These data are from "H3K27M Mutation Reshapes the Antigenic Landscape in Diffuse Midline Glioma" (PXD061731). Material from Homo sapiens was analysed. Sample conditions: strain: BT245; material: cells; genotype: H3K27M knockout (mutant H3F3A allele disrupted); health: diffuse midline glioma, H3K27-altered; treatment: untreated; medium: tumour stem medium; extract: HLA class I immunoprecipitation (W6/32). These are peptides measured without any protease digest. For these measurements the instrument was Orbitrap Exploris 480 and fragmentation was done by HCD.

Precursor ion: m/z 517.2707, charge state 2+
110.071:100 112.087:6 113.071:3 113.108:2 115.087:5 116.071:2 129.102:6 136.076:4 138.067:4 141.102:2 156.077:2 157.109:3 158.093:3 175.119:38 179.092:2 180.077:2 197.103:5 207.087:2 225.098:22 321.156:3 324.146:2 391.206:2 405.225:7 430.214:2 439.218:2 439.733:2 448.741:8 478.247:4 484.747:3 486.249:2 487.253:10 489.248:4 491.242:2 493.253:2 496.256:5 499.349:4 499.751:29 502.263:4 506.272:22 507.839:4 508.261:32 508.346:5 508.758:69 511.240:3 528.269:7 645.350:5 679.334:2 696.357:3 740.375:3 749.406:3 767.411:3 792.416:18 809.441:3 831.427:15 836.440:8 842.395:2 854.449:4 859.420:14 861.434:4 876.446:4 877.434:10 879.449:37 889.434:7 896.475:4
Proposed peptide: HSFRPAYR (99%)
Elemental formula: C47H68N16O11
Theoretical neutral mass: 1032.5253 Da
Error: +1.4 ppm
Explained intensity: 74%
Bond coverage: 5 of 7
Precursor neutral mass: 1032.527 Da
Order taken from the database: F3-R4, P5-A6
Labelled peaks:
110.071  H immonium
112.087  R-NH3 immonium
136.076  Y immonium
157.109  y(1)-H2O
158.093  y(1)-NH3
175.119  y(1)
197.103  a(2)
207.087  b(2)-H2O
225.098  b(2)
321.156  y(2)-NH3
391.206  y(3)-H2O
405.225  y(6)^2
430.214  b(7)^2
439.733  y(7)-H2O^2
448.741  y(7)^2
489.248  y(4)-NH3
506.272  y(4)
508.261  precursor-H2O^2
508.758  precursor-NH3^2
511.240  b(4)-NH3
528.269  b(4)
645.350  y(5)-NH3
679.334  b(6)-NH3
696.357  b(6)
792.416  y(6)-NH3
809.441  y(6)
831.427  a(7)
842.395  b(7)-NH3
859.420  b(7)
879.449  y(7)-NH3
896.475  y(7)